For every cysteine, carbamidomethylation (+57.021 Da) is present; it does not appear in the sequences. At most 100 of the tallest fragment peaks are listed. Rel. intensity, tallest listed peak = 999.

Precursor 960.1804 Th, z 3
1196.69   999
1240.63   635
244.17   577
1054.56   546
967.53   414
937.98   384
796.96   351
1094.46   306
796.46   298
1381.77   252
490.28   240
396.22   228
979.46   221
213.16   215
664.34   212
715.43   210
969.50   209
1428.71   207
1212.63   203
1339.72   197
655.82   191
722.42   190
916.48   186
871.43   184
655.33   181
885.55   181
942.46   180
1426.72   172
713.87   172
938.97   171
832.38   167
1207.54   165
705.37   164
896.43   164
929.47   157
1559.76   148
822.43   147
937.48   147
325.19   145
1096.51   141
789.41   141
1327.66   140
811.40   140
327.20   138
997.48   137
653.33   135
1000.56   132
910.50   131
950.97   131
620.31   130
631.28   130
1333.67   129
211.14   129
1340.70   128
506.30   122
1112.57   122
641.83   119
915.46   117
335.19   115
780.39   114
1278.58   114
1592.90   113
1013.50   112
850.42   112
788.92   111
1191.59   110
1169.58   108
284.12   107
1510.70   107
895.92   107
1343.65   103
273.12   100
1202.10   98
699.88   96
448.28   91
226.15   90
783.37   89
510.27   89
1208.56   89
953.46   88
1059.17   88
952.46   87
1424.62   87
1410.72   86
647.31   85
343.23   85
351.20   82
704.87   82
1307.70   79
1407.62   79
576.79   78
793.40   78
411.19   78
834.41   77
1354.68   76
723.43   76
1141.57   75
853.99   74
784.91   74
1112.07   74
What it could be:
  VIPPTDNKFAALNSAVWSGGSFIYVPK (probable, 90%)
Mass error: +4.5 ppm | Cleavages seen: 11 of 26 | Measured neutral mass: 2877.519 Da | Order not fixed by the main ion series: V1-I2, P3-N13, G20-I23, P26-K27
Ion assignments:
- 244.17: y_2
- 343.23: y_3
- 506.30: y_4
- 910.50: y_8
- 967.53: y_9
- 1054.56: y_10
- 1240.63: y_11
- 1339.72: y_12
- 1410.72: y_13
- 1333.67: y_25(2+)
- 213.16: b_2
- 1381.77: b_13
- 226.15: y_2-18
- 273.12: int NSA
- 411.19: int PPTD
- 653.33: int PPTDNK
Probable co-eluting peptide: IVNPLGQPVDGLGPILTSK (2+, m/z 959.55): b_3 327.20, y_3 335.19, y_4 448.28, y_7 715.43, b_7 722.42, y_9 885.55, y_10 1000.56, y_12 1196.69

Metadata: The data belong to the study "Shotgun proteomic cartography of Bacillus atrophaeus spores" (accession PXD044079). The sample under study is from Bacillus atrophaeus ATCC 9372. Sample details: strain: ATCC 9372; material: spores; extract: SDS-PAGE single band, trypsin digest. The enzyme used for digestion was trypsin. MS instrument: Q Exactive HF.